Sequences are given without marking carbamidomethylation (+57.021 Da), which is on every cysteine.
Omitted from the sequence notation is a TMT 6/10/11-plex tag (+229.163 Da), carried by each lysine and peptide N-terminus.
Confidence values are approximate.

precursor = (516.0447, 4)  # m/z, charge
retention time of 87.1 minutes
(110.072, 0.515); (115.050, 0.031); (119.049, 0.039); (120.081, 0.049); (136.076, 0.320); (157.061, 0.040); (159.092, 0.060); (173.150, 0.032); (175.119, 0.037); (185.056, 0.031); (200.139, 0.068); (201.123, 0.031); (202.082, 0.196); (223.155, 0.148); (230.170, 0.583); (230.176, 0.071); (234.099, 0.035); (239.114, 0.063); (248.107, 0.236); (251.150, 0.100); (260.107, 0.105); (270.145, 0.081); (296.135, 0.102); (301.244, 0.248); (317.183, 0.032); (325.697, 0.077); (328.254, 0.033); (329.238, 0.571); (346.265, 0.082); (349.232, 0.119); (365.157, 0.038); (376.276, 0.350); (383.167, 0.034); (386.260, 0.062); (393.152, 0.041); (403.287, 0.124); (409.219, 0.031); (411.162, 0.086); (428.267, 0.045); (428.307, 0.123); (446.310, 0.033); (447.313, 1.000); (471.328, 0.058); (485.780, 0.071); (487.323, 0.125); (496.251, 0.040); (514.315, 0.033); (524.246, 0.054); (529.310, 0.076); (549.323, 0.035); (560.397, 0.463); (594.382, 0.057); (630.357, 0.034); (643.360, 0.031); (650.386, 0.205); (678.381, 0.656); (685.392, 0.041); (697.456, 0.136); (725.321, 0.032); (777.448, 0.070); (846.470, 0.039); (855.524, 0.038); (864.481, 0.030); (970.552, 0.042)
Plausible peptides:
#1 VWYVSNIDGTHIAK (confident, 99%)
Matched intensity: 76% | Bond coverage: 10 of 13 | Source protein: Glucose-6-phosphate isomerase (GPI, P06744) | Protein positions: 181-194 | Taxon: Homo sapiens | Order not fixed by the main ion series: W2-Y3, N6-I7, G9-T10
Interpreted peaks:
110.072: Imm-H
136.076: Imm-Y
159.092: Imm-W
202.082: int(SN)
223.155: int(HI-CO)
230.170: cleaved tag
239.114: int(TH)
251.150: int(HI)
296.135: int(GTH)
301.244: a1
329.238: b1
349.232: y4^2
376.276: y1
409.219: int(GTHI)
411.162: int(DGTH)
428.267: y6^2
447.313: y2
485.780: y7^2
487.323: a2
560.397: y3
650.386: a3
678.381: b3
697.456: y4
777.448: b4
846.470: b5-H2O
855.524: y6
864.481: b5
970.552: y7

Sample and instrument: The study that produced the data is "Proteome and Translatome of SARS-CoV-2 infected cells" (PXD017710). The sample was prepared from Homo sapiens. Experimental condition: run type: fraction series; material: cells; fraction: 7. Cleavage enzyme: trypsin. Spectra were recorded on Q Exactive HF using HCD fragmentation.